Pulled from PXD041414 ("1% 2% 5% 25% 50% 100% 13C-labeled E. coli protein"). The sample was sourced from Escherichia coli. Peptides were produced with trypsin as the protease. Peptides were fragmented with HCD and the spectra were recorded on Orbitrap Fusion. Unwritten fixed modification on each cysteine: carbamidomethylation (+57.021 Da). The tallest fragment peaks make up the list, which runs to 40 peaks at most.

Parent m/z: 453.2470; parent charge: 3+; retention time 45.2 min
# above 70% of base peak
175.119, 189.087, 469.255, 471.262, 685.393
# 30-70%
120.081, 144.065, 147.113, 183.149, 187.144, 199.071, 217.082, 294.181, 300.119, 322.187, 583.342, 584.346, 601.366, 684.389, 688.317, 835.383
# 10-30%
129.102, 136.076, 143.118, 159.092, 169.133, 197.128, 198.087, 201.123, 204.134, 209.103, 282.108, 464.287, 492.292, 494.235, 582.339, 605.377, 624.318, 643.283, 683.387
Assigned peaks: [(147.113, "y1 +K"), (294.181, "y2 +F"), (204.134, "y3++ +L"), (464.287, "y4 +G"), (624.318, "y5 +C"), (492.292, "b5"), (605.377, "b6 +L"), (129.102, "y1-H2O"), (120.081, "imm. F")]
Suggested sequence: IIHAGLECGLFK (highly likely)
Elemental formula: C62H100N16O16S | Calculated monoisotopic mass: 1356.7224 Da | Mass error: -2.4 ppm | Share of listed intensity explained: 17% | Bond coverage: 7 of 11 | Protein match: Cytosol non-specific dipeptidase (pepD, P15288)